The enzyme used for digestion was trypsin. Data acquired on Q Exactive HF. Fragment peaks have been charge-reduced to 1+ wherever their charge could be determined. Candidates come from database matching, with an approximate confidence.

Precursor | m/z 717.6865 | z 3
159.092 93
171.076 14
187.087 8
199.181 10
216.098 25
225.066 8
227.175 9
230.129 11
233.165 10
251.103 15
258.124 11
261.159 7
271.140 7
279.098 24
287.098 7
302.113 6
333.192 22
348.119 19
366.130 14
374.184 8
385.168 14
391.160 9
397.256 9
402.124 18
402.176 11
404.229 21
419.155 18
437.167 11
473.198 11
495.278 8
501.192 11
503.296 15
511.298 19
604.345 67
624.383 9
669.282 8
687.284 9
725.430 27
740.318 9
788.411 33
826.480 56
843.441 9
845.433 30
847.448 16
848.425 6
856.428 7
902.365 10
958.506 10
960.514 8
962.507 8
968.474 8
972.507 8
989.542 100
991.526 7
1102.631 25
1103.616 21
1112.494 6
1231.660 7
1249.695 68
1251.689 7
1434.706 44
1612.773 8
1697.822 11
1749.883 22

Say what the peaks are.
[(397.256, "y3"), (511.298, "y4"), (624.383, "y5"), (725.430, "y6"), (826.480, "y7"), (989.542, "y8"), (495.278, "y8 2+"), (1102.631, "y9"), (1249.695, "y10"), (1749.883, "y15"), (968.474, "y16 2+"), (216.098, "b3"), (402.176, "b4"), (902.365, "b9"), (972.507, "y8-NH3"), (374.184, "a4"), (230.129, "internal AW-CO"), (233.165, "internal FI-CO"), (258.124, "internal AW"), (261.159, "internal FI"), (271.140, "internal NGV"), (287.098, "internal DNG"), (302.113, "internal WD"), (402.124, "internal DDNG"), (159.092, "W immonium")]

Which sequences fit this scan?
SGAWDDNGVFIYTTLNHIK - confident

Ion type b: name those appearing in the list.
b3, b4 and b9.